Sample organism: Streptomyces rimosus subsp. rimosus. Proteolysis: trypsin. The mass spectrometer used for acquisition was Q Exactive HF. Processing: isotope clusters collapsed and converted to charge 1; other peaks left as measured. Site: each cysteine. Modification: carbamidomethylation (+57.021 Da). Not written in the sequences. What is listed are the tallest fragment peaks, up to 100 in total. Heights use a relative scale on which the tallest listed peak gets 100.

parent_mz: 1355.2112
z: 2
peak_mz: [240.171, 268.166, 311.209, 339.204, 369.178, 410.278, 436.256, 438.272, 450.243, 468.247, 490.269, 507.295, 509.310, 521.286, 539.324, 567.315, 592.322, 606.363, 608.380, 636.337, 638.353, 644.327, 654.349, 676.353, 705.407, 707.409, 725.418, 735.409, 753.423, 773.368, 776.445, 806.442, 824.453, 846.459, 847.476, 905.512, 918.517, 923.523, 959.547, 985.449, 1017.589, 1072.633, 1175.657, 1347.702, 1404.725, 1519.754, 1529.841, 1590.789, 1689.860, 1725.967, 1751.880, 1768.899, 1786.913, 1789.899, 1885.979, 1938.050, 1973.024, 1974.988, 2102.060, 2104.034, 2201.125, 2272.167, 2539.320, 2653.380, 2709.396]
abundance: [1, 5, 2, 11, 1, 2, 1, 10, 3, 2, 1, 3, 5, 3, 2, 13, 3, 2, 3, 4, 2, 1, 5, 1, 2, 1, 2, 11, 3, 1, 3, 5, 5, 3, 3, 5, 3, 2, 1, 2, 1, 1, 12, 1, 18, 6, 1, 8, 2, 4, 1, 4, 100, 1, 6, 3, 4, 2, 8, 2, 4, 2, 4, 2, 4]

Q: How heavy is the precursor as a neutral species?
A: The neutral mass is 2708.408 Da, from (m/z − 1.00728) × 2.

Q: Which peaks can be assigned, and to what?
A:
y4+: 450.243
y5+ +A: 521.286
y6+ +A: 592.322
y7+ +L: 705.407
y8+ +A: 776.445
y9+ +A: 847.476
y10+ +A: 918.517
y11+ +V: 1017.589
y13+ +GT: 1175.657
y15+ +GD: 1347.702
y16+ +G: 1404.725
y17+ +D: 1519.754
y18+ +A: 1590.789
y19+ +V: 1689.860
y20+ +P: 1786.913
y21+ +V: 1885.979
y22+ +S: 1973.024
y23+ +E: 2102.060
y24+ +V: 2201.125
y25+ +A: 2272.167
y28+ +PGL: 2539.320
b3+ +AVP: 268.166
b5+ +GL: 438.272
b6+ +A: 509.310
b7+ +V: 608.380
b9+ +ES: 824.453
b10+ +V: 923.523
y20-H2O+: 1768.899
b9-H2O+: 806.442
b10-H2O+: 905.512
a3+: 240.171
a5+: 410.278
int(PGLA): 339.204
int(PGLAVE): 567.315

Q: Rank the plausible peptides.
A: AVPGLAVESVPVADGGDGTVAAALAAGFAR 0.99

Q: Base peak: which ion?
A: m/z 1786.913 is identified as y20+, representing the last 20 residues (PVADGGDGTVAAALAAGFAR), charge 1+.

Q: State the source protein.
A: Glycerate 2-kinase (garK, A0ABY3YVX4), residues 28 to 57.

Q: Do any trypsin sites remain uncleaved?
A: Zero.

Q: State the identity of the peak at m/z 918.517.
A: mz=918.517; ion=y10+; description=the last 10 residues (AAALAAGFAR), charge 1+